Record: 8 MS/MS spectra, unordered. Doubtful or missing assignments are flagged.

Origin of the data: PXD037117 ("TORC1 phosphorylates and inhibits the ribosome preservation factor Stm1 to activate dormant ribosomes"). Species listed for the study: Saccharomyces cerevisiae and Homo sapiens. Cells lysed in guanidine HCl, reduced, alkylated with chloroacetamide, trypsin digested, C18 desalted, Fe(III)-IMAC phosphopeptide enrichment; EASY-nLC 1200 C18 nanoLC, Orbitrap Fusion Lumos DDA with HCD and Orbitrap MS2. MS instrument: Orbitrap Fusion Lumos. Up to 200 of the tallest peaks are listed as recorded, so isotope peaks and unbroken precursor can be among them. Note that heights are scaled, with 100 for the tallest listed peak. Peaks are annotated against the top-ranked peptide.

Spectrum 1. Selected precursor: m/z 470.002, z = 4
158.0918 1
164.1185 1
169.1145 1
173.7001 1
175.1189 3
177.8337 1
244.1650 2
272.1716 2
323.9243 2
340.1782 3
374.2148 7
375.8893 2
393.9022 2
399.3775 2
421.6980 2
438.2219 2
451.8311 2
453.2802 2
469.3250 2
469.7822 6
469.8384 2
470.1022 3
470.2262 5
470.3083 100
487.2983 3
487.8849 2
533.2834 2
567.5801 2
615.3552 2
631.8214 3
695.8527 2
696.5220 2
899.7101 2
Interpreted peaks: no assignments
Matches: no confident match

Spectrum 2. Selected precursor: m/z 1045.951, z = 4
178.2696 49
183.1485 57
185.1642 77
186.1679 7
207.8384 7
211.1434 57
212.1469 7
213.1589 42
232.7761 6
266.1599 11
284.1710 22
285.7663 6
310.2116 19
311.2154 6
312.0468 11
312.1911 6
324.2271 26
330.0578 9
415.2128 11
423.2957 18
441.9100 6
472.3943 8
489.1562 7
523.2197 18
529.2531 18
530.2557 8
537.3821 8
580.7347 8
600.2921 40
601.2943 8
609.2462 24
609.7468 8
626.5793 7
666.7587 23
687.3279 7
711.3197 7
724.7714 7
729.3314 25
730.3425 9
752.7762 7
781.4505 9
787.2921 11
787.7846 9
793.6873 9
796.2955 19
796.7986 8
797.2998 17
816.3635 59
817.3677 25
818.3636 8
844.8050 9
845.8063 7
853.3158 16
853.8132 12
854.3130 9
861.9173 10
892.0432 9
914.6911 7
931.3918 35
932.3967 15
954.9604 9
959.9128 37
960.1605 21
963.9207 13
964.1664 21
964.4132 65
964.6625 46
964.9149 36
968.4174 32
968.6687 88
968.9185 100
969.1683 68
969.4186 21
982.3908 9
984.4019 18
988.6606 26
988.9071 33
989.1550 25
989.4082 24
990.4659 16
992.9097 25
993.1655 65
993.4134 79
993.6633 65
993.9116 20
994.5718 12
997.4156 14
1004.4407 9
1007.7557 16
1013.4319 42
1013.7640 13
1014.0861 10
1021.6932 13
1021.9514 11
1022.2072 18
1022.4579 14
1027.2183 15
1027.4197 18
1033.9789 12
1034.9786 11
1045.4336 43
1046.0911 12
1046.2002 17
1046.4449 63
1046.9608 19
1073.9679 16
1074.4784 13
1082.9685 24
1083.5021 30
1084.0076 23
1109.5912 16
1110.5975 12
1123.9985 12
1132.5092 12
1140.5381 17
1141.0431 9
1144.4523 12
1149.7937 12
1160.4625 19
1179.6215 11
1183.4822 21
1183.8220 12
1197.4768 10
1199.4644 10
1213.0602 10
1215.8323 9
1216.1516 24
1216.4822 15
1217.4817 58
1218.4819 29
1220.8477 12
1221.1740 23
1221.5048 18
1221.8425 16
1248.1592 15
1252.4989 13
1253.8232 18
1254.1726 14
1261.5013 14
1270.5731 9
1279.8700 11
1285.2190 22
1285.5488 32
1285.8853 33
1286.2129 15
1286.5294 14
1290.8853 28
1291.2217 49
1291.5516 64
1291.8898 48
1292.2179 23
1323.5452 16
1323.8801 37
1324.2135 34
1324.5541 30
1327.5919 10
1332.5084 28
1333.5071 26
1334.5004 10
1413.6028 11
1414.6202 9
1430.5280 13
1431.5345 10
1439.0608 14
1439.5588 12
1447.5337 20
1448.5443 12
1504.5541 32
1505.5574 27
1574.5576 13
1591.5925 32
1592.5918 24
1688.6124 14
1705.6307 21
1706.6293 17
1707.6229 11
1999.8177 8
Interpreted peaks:
m/z 185.1642: a2
m/z 186.1679: a2 13C
m/z 213.1589: b2
m/z 266.1599: y2-H2O
m/z 284.1710: y2
m/z 310.2116: b3
m/z 311.2154: b3 13C
m/z 324.2271: int. LPI
m/z 415.2128: y3
m/z 423.2957: b4
m/z 523.2197: y9^2
m/z 529.2531: y4
m/z 530.2557: y4 13C
m/z 580.7347: y10^2
m/z 600.2921: y5
m/z 601.2943: y5 13C
m/z 609.2462: y11^2
m/z 609.7468: y11^2 13C
m/z 666.7587: y12^2
m/z 711.3197: y6-H2O
m/z 729.3314: y6
m/z 730.3425: y6 13C
m/z 752.7762: y14^2
m/z 787.2921: y15-H2O^2
m/z 787.7846: y15-H2O^2 13C
m/z 796.2955: y15^2
m/z 796.7986: y15^2 13C
m/z 816.3635: y7
m/z 817.3677: y7 13C
m/z 818.3636: y7 13C2
m/z 844.8050: y16-NH3^2
m/z 853.3158: y16^2
m/z 853.8132: y16^2 13C
m/z 854.3130: y16^2 13C2
m/z 931.3918: y8
m/z 932.3967: y8 13C
m/z 992.9097: y37^4
m/z 993.1655: y37^4 13C
m/z 993.4134: y37^4 13C2
m/z 993.6633: y37^4 13C3
m/z 1027.4197: y9-H2O
m/z 1160.4625: y10
m/z 1199.4644: y11-H2O
m/z 1217.4817: y11
m/z 1218.4819: y11 13C
m/z 1252.4989: y24-NH3^2
m/z 1323.5452: y37^3
m/z 1323.8801: y37^3 13C
m/z 1324.2135: y37^3 13C2
m/z 1324.5541: y37^3 13C3
m/z 1332.5084: y12
m/z 1333.5071: y12 13C
m/z 1334.5004: y12 13C2
m/z 1430.5280: y27^2
m/z 1439.0608: y28-H3PO4^2
m/z 1439.5588: y28-H3PO4^2 13C
m/z 1447.5337: y13
m/z 1448.5443: y13 13C
m/z 1504.5541: y14
m/z 1505.5574: y14 13C
m/z 1574.5576: y15-NH3
m/z 1591.5925: y15
m/z 1592.5918: y15 13C
m/z 1688.6124: y16-NH3
m/z 1705.6307: y16
m/z 1706.6293: y16 13C
m/z 1707.6229: y16 13C2
Matches:
  VLPIITNNKNVDS(+79.97)GDEKDADASVNSGDDGDNDSEANMHK [50%]
  VLPIITNNKNVDSGDEKDADAS(+79.97)VNSGDDGDNDSEANMHK [30%]
  VLPIIT(+79.97)NNKNVDSGDEKDADASVNSGDDGDNDSEANMHK [15%]
These differ only in where the modification sits.

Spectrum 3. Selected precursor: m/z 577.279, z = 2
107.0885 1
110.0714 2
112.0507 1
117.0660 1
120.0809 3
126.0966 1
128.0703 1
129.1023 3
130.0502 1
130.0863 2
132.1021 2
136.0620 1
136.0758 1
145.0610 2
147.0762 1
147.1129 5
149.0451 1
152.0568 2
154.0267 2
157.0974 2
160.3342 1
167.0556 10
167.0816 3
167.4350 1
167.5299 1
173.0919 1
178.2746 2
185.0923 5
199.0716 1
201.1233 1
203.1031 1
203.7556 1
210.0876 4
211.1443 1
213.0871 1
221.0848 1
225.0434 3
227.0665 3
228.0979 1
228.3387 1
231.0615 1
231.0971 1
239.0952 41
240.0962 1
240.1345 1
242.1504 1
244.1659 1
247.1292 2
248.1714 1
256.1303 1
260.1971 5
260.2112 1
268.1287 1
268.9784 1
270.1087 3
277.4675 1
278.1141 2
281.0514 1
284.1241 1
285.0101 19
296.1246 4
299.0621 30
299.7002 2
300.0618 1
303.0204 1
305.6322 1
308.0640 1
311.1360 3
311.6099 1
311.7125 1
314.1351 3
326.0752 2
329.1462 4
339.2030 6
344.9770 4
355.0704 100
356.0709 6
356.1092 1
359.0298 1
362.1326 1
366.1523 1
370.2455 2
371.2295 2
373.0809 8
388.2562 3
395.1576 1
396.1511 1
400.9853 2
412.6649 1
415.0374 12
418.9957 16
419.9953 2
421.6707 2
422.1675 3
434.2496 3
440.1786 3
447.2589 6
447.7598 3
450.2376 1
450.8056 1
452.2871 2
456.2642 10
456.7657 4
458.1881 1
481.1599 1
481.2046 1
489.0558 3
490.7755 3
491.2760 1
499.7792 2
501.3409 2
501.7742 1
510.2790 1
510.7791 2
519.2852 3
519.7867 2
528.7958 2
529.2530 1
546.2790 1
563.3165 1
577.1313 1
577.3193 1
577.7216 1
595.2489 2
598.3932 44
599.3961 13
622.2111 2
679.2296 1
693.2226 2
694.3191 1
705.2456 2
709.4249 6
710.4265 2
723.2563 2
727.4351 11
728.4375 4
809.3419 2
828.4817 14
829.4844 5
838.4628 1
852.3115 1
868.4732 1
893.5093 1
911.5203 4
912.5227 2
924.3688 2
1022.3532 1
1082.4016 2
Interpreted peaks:
m/z 117.0660: a2
m/z 129.1023: y1-H2O
m/z 130.0863: y1-NH3
m/z 145.0610: b2
m/z 147.1129: y1
m/z 228.0979: b3-H3PO4
m/z 260.1971: y2
m/z 299.7002: y5^2
m/z 308.0640: b3-H2O
m/z 326.0752: b3
m/z 329.1462: b4-H3PO4
m/z 339.2030: int. PIQ
m/z 370.2455: y3-H2O
m/z 371.2295: y3-NH3
m/z 388.2562: y3
m/z 452.2871: int. PIQL
m/z 456.2642: y8-H3PO4^2
m/z 456.7657: y8-H3PO4^2 13C
m/z 458.1881: b5-H3PO4
m/z 499.7792: y9-H3PO4^2
m/z 501.3409: y4
m/z 598.3932: y5
m/z 599.3961: y5 13C
m/z 709.4249: y6-H2O
m/z 710.4265: y6-H2O 13C
m/z 727.4351: y6
m/z 728.4375: y6 13C
m/z 828.4817: y7
m/z 829.4844: y7 13C
m/z 911.5203: y8-H3PO4
m/z 912.5227: y8-H3PO4 13C
Matches:
  GST(+79.97)TEPIQLK [95%]
Formula: C46H81N12O20P
Monoisotopic mass: 1152.5428 Da

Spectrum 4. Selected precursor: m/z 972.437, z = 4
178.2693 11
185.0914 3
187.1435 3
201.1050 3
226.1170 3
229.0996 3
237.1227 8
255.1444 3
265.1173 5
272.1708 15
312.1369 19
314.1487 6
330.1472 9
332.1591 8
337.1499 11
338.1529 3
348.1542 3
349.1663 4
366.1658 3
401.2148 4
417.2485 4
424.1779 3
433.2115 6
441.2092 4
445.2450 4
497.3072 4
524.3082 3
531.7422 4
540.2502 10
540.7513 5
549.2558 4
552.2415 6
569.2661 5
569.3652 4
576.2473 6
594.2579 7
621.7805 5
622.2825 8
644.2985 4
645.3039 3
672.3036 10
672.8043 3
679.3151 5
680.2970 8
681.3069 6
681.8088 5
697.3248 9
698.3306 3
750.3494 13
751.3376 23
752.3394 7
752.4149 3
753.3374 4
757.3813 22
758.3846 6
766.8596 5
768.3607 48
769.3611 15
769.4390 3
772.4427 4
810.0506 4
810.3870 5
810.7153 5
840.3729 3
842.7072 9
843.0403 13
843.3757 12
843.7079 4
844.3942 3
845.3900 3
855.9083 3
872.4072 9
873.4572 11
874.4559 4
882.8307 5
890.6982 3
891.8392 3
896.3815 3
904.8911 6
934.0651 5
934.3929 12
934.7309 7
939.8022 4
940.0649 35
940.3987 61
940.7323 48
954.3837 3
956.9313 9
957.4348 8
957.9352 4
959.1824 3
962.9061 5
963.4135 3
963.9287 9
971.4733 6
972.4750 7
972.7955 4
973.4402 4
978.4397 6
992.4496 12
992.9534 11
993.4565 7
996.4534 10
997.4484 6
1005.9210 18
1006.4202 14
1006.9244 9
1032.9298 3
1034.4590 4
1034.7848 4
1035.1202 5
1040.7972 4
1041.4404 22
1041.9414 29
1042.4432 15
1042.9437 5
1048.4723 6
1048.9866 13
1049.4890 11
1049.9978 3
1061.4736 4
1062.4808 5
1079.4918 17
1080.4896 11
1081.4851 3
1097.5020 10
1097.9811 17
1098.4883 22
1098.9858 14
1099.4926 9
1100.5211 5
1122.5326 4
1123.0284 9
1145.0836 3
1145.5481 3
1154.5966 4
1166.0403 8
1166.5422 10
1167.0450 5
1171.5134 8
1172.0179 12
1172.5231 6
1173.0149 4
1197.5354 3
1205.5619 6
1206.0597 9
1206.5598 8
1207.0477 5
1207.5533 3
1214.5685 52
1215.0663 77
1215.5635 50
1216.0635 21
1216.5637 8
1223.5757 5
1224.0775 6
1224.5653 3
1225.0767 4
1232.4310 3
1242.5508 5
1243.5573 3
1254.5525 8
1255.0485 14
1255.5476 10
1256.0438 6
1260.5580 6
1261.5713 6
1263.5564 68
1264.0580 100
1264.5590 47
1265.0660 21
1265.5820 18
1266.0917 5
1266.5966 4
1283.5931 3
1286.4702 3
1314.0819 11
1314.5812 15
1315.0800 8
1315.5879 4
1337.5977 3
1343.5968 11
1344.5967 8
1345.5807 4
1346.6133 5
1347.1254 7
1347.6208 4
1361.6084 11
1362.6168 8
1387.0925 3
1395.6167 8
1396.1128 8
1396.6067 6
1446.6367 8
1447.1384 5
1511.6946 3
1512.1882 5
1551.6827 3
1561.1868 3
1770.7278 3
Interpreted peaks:
m/z 185.0914: int. PS
m/z 201.1050: int. PM-CO
m/z 226.1170: b2
m/z 229.0996: int. PM
m/z 237.1227: int. TY-CO
m/z 255.1444: y2-NH3
m/z 265.1173: int. TY
m/z 272.1708: y2
m/z 312.1369: int. PMT-H2O
m/z 314.1487: int. PSF-H2O
m/z 330.1472: int. PMT
m/z 332.1591: int. PSF
m/z 337.1499: b3-NH3
m/z 338.1529: b3-NH3 13C
m/z 348.1542: int. TYT-H2O
m/z 366.1658: int. TYT
m/z 401.2148: y3
m/z 424.1779: b4-NH3
m/z 433.2115: int. TPSF
m/z 441.2092: b4
m/z 445.2450: int. PSFI
m/z 552.2415: b5-NH3
m/z 569.2661: b5
m/z 594.2579: int. PMTYT
m/z 644.2985: y5
m/z 645.3039: y5 13C
m/z 679.3151: b6-H2O
m/z 680.2970: b6-NH3
m/z 681.3069: b6-NH3 13C
m/z 697.3248: b6
m/z 698.3306: b6 13C
m/z 750.3494: b7-H2O
m/z 751.3376: b7-NH3
m/z 752.3394: b7-NH3 13C
m/z 753.3374: b7-NH3 13C2
m/z 757.3813: y6
m/z 758.3846: y6 13C
m/z 768.3607: b7
m/z 769.3611: b7 13C
m/z 840.3729: y14^2
m/z 842.7072: y22^3
m/z 843.0403: y22^3 13C
m/z 843.3757: y22^3 13C2
m/z 843.7079: y22^3 13C3
m/z 855.9083: y15-H3PO4^2
m/z 872.4072: y7
m/z 896.3815: y15-NH3^2
m/z 904.8911: y15^2
m/z 956.9313: y17-H3PO4^2
m/z 957.4348: y17-H3PO4^2 13C
m/z 957.9352: y17-H3PO4^2 13C2
m/z 978.4397: b9-H2O
m/z 992.4496: y18-H3PO4^2
m/z 992.9534: y18-H3PO4^2 13C
m/z 993.4565: y18-H3PO4^2 13C2
m/z 996.4534: b9
m/z 997.4484: b9 13C
m/z 1005.9210: y17^2
m/z 1006.4202: y17^2 13C
m/z 1006.9244: y17^2 13C2
m/z 1032.9298: y18-NH3^2
m/z 1041.4404: y18^2
m/z 1041.9414: y18^2 13C
m/z 1042.4432: y18^2 13C2
m/z 1042.9437: y18^2 13C3
m/z 1048.9866: y19-H3PO4^2
m/z 1049.4890: y19-H3PO4^2 13C
m/z 1049.9978: y19-H3PO4^2 13C2
m/z 1079.4918: b10-H2O
m/z 1080.4896: b10-H2O 13C
m/z 1081.4851: b10-H2O 13C2
m/z 1097.5020: b10
m/z 1097.9811: y19^2
m/z 1098.4883: y19^2 13C
m/z 1098.9858: y19^2 13C2
m/z 1099.4926: y19^2 13C3
m/z 1100.5211: y9
m/z 1122.5326: y20-H3PO4^2
m/z 1123.0284: y20-H3PO4^2 13C
m/z 1166.0403: y21-H3PO4^2
m/z 1166.5422: y21-H3PO4^2 13C
m/z 1167.0450: y21-H3PO4^2 13C2
m/z 1171.5134: y20^2
m/z 1172.0179: y20^2 13C
m/z 1172.5231: y20^2 13C2
m/z 1173.0149: y20^2 13C3
m/z 1214.5685: y22-H3PO4^2
m/z 1215.0663: y22-H3PO4^2 13C
m/z 1215.5635: y22-H3PO4^2 13C2
m/z 1216.0635: y22-H3PO4^2 13C3
m/z 1242.5508: b11-H2O
m/z 1243.5573: b11-H2O 13C
m/z 1254.5525: y22-H2O^2
m/z 1255.0485: y22-NH3^2
m/z 1255.5476: y22-NH3^2 13C
m/z 1256.0438: y22-NH3^2 13C2
m/z 1260.5580: b11
m/z 1261.5713: b11 13C
m/z 1263.5564: y22^2
m/z 1264.0580: y22^2 13C
m/z 1264.5590: y22^2 13C2
m/z 1265.0660: y22^2 13C3
m/z 1283.5931: y11-H3PO4
m/z 1314.0819: y23^2
m/z 1314.5812: y23^2 13C
m/z 1315.0800: y23^2 13C2
m/z 1315.5879: y23^2 13C3
m/z 1343.5968: b12-H2O
m/z 1344.5967: b12-H2O 13C
m/z 1345.5807: b12-H2O 13C2
m/z 1346.6133: y24-H3PO4^2
m/z 1347.1254: y24-H3PO4^2 13C
m/z 1347.6208: y24-H3PO4^2 13C2
m/z 1361.6084: b12
m/z 1362.6168: b12 13C
m/z 1387.0925: y24-NH3^2
m/z 1395.6167: y24^2
m/z 1396.1128: y24^2 13C
m/z 1396.6067: y24^2 13C2
m/z 1551.6827: y27-NH3^2
Matches:
  QPQSQQAPMTYTPSFIASDEAARNS(+79.97)EVDLNEEPR [80%]
  PQQSQQAPMTYTPSFIASDEAARNS(+79.97)EVDLNEEPR [15%]
The order of two neighbouring residues is in doubt.

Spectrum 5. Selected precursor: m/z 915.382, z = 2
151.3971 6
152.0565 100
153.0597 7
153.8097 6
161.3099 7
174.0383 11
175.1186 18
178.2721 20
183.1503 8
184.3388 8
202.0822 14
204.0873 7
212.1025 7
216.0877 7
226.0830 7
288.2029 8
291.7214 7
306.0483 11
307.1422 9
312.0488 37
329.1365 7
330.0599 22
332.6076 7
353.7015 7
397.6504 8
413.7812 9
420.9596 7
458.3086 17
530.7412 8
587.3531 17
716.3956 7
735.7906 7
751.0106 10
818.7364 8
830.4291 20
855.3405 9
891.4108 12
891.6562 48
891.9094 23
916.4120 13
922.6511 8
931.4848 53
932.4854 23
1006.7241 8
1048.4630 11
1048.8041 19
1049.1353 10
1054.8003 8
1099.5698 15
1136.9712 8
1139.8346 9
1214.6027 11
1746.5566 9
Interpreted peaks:
m/z 175.1186: y1
m/z 202.0822: b2
m/z 288.2029: y2
m/z 458.3086: y4
m/z 587.3531: y5
m/z 716.3956: y6
m/z 830.4291: y7
m/z 931.4848: y8
m/z 932.4854: y8 13C
m/z 1099.5698: y10-H3PO4
m/z 1214.6027: y11-H3PO4
Matches:
  NSSDNDS(+79.97)VTNEEGLIR [98%]
Formula: C68H113N22O35P
Monoisotopic mass: 1828.7476 Da

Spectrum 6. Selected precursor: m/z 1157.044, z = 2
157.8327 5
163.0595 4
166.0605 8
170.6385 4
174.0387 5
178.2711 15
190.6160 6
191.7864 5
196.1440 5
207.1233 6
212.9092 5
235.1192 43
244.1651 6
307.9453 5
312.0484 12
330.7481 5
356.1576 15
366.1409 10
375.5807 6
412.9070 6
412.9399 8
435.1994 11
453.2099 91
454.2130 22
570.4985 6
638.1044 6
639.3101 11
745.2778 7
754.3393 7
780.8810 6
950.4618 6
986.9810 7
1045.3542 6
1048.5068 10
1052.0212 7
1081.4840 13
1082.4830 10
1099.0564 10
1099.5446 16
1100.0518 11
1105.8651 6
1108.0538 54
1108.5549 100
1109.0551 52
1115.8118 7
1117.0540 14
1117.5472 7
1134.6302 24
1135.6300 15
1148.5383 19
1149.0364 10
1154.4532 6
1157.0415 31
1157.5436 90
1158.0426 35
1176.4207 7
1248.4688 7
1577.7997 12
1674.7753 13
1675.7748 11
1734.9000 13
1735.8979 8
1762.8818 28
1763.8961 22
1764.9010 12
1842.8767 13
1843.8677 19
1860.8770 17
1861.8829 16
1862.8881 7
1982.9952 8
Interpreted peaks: no assignments
Matches: unknown

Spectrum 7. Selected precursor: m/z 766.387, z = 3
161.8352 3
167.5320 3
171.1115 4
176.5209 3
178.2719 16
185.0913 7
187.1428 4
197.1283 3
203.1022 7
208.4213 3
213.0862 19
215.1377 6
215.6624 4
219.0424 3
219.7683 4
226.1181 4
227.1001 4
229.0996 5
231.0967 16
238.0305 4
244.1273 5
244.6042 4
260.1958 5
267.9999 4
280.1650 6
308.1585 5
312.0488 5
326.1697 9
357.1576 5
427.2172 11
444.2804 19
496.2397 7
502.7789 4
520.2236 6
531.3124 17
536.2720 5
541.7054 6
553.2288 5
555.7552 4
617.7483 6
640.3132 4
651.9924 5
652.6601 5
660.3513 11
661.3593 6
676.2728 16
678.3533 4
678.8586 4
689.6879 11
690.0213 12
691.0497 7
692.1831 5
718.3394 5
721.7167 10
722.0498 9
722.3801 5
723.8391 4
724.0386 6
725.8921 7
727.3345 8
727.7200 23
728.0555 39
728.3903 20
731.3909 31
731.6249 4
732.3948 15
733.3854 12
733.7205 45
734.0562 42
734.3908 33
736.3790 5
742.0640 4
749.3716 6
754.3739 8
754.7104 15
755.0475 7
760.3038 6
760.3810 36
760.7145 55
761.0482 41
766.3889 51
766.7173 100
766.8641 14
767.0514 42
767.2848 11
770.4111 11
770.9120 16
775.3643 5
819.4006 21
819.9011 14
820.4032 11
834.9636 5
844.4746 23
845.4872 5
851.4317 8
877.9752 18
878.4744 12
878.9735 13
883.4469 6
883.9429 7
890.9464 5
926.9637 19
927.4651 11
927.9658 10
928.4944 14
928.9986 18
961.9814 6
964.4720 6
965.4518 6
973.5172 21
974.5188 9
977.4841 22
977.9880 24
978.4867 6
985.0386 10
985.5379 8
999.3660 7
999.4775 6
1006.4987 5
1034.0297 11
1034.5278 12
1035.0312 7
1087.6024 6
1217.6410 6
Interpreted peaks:
m/z 185.0913: int. SP
m/z 187.1428: int. TL-CO
m/z 197.1283: int. TL-H2O
m/z 203.1022: a2
m/z 213.0862: b2-H2O
m/z 215.1377: int. TL
m/z 231.0967: b2
m/z 260.1958: y2
m/z 326.1697: b3-H2O
m/z 427.2172: b4-H2O
m/z 444.2804: y4
m/z 531.3124: y5
m/z 651.9924: y17^3
m/z 660.3513: b6
m/z 661.3593: b6 13C
m/z 678.3533: b12-H3PO4^2
m/z 678.8586: b12-H3PO4^2 13C
m/z 689.6879: y18^3
m/z 690.0213: y18^3 13C
m/z 718.3394: b12-H2O^2
m/z 727.3345: b12^2
m/z 731.3909: y7
m/z 732.3948: y7 13C
m/z 733.3854: y7 13C2
m/z 733.7205: p-H3PO4^3
m/z 734.0562: p-H3PO4^3 13C
m/z 734.3908: p-H3PO4^3 13C2
m/z 760.3810: p-H2O^3
m/z 760.7145: p-NH3^3
m/z 761.0482: p-NH3^3 13C
m/z 766.3889: p^3
m/z 766.7173: p^3 13C
m/z 767.0514: p^3 13C2
m/z 770.4111: b14-H3PO4^2
m/z 770.9120: b14-H3PO4^2 13C
m/z 775.3643: b13-NH3^2
m/z 819.4006: b14^2
m/z 819.9011: b14^2 13C
m/z 820.4032: b14^2 13C2
m/z 844.4746: y8
m/z 845.4872: y8 13C
m/z 877.9752: y16-H3PO4^2
m/z 878.4744: y16-H3PO4^2 13C
m/z 878.9735: y16-H3PO4^2 13C2
m/z 883.4469: y15^2
m/z 883.9429: y15^2 13C
m/z 926.9637: y16^2
m/z 927.4651: y16^2 13C
m/z 927.9658: y16^2 13C2
m/z 928.4944: y17-H3PO4^2
m/z 928.9986: y17-H3PO4^2 13C
m/z 973.5172: y9
m/z 974.5188: y9 13C
m/z 977.4841: y17^2
m/z 977.9880: y17^2 13C
m/z 978.4867: y17^2 13C2
m/z 985.0386: y18-H3PO4^2
m/z 985.5379: y18-H3PO4^2 13C
m/z 1034.0297: y18^2
m/z 1034.5278: y18^2 13C
m/z 1035.0312: y18^2 13C2
m/z 1217.6410: y11
Matches:
  ETLTSKPRS(+79.97)MLEIAESPSLK [98%]
Formula: C95H166N25O36PS
Monoisotopic mass: 2296.1386 Da

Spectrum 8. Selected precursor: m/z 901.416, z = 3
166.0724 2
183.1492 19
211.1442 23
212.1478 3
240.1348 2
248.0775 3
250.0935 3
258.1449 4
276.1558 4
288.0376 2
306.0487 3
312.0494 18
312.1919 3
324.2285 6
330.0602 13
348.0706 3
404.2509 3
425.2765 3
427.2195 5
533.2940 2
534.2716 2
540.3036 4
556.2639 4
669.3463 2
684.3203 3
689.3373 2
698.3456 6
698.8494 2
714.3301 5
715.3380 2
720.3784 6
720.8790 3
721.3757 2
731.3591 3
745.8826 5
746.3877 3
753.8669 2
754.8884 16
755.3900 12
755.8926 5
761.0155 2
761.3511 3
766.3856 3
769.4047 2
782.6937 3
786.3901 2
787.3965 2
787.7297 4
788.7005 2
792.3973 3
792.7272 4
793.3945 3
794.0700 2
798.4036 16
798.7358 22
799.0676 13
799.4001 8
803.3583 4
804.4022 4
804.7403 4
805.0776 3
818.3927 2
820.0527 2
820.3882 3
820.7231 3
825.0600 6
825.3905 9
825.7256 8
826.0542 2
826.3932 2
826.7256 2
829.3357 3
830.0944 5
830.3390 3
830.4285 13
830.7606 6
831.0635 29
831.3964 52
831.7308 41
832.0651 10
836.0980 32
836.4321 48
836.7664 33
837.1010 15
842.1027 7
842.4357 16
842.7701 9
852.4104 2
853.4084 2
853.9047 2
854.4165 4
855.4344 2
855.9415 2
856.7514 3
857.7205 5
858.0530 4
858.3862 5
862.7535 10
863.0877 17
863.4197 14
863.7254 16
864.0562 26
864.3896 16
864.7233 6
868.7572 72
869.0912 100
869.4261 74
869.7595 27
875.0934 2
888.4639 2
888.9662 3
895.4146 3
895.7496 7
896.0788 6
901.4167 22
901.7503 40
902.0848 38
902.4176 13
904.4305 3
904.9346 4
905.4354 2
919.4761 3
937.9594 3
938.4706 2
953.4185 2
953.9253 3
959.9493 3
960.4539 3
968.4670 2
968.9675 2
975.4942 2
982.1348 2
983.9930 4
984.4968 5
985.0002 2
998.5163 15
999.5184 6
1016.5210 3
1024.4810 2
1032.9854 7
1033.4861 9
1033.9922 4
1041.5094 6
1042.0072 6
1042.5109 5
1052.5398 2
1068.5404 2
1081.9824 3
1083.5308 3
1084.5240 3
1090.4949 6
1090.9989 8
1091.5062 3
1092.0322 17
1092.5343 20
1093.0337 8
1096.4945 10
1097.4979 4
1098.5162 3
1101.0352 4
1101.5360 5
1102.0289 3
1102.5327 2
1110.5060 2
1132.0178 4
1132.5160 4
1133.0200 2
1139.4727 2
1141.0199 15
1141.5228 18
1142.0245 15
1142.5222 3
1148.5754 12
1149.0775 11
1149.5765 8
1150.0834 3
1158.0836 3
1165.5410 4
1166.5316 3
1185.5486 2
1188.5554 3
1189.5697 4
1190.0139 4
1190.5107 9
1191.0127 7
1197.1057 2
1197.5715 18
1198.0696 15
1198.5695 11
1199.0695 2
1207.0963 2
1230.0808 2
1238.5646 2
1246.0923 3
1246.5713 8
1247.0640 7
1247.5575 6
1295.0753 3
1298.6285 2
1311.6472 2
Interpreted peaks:
m/z 183.1492: a2
m/z 211.1442: b2
m/z 212.1478: b2 13C
m/z 258.1449: y2-H2O
m/z 276.1558: y2
m/z 312.1919: int. PLT
m/z 324.2285: b3
m/z 404.2509: y3
m/z 425.2765: b4
m/z 427.2195: int. PLTD
m/z 533.2940: y4
m/z 540.3036: b5
m/z 556.2639: int. PLTDE
m/z 669.3463: b6
m/z 684.3203: int. PLTDEQ
m/z 720.3784: b13^2
m/z 720.8790: b13^2 13C
m/z 721.3757: b13^2 13C2
m/z 731.3591: y6-H3PO4
m/z 753.8669: y13-H3PO4^2
m/z 754.8884: b14-H3PO4^2
m/z 755.3900: b14-H3PO4^2 13C
m/z 755.8926: b14-H3PO4^2 13C2
m/z 818.3927: y14-H3PO4^2
m/z 829.3357: y6
m/z 830.3390: y6 13C
m/z 830.4285: y7-H3PO4
m/z 852.4104: b15^2
m/z 863.7254: y22^3
m/z 864.0562: y22^3 13C
m/z 864.3896: y22^3 13C2
m/z 864.7233: y22^3 13C3
m/z 868.7572: p-H3PO4^3
m/z 869.0912: p-H3PO4^3 13C
m/z 869.4261: p-H3PO4^3 13C2
m/z 869.7595: p-H3PO4^3 13C3
m/z 888.4639: b17-H3PO4^2
m/z 888.9662: b17-H3PO4^2 13C
m/z 895.4146: p-H2O^3
m/z 895.7496: p-NH3^3
m/z 896.0788: p-NH3^3 13C
m/z 901.4167: p^3
m/z 901.7503: p^3 13C
m/z 902.0848: p^3 13C2
m/z 902.4176: p^3 13C3
m/z 904.4305: y16-H3PO4^2
m/z 904.9346: y16-H3PO4^2 13C
m/z 905.4354: y16-H3PO4^2 13C2
m/z 953.4185: y16^2
m/z 953.9253: y16^2 13C
m/z 968.4670: y17-H3PO4^2
m/z 968.9675: y17-H3PO4^2 13C
m/z 998.5163: y9-H3PO4
m/z 999.5184: y9-H3PO4 13C
m/z 1032.9854: y18-H3PO4^2
m/z 1033.4861: y18-H3PO4^2 13C
m/z 1033.9922: y18-H3PO4^2 13C2
m/z 1081.9824: y18^2
m/z 1090.4949: y19-H3PO4^2
m/z 1090.9989: y19-H3PO4^2 13C
m/z 1091.5062: y19-H3PO4^2 13C2
m/z 1096.4945: y9
m/z 1097.4979: y9 13C
m/z 1098.5162: y9 13C2
m/z 1190.0139: y20^2
m/z 1190.5107: y20^2 13C
m/z 1191.0127: y20^2 13C2
m/z 1197.5715: y21-H3PO4^2
m/z 1198.0696: y21-H3PO4^2 13C
m/z 1198.5695: y21-H3PO4^2 13C2
m/z 1199.0695: y21-H3PO4^2 13C3
m/z 1246.0923: y22-H3PO4^2
m/z 1295.0753: y22^2
m/z 1311.6472: b12
Matches:
  LPLTDEQTAEGRKS(+79.97)PAVS(+79.97)EEKEK [98%]
Formula: C107H182N30O47P2
Monoisotopic mass: 2701.2249 Da